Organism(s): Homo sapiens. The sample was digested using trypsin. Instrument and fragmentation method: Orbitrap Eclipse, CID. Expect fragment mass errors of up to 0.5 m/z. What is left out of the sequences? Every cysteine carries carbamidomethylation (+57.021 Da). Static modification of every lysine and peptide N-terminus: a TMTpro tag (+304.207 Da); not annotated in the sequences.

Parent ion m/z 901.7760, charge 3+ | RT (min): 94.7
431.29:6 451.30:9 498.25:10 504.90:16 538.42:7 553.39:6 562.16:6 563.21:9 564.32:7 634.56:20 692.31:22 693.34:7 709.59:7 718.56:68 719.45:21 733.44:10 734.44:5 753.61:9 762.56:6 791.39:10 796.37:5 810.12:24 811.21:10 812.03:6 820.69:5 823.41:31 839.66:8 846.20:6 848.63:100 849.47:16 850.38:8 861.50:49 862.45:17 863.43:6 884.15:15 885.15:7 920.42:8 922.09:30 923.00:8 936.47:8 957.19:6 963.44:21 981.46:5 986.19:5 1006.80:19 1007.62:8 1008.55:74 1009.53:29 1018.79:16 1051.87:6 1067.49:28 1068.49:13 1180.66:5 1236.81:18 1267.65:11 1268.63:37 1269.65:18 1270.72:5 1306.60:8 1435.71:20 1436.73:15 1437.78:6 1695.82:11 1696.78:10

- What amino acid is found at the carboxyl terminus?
  Arginine, R.

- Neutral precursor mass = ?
  It comes to 2702.306 Da, via (m/z − 1.00728) × 3.

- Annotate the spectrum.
  y5	563.21
y6	692.31
y7	791.39
y8	920.42
y9	1067.49
y10	1180.66
y11	1267.65
y11++	634.56
y13	1435.71
y13++	718.56
y15	1695.82
y15++	848.63
y16++	922.09
y17++	986.19
b4	733.44
b5	861.50
b5++	431.29
b6	1008.55
b6++	504.90
b7++	553.39
b8	1268.63
b11++	762.56
b14++	957.19
b15++	1006.80
b19++	1236.81
b11-H2O++	753.61
b12-H2O++	810.12
y6 isotope	693.34
b4 isotope	734.44
b5 isotope	862.45
b6 isotope	1009.53
y9 isotope	1068.49
b8 isotope	1269.65
y15 isotope	1696.78

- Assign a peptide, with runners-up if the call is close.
  1) VDDVQFPYPASIFEVEEDSGR (prob. 99%)

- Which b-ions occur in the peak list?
  b4, b5, b6, b7, b8, b11, b14, b15 and b19.

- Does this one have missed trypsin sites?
  Missed sites: 0.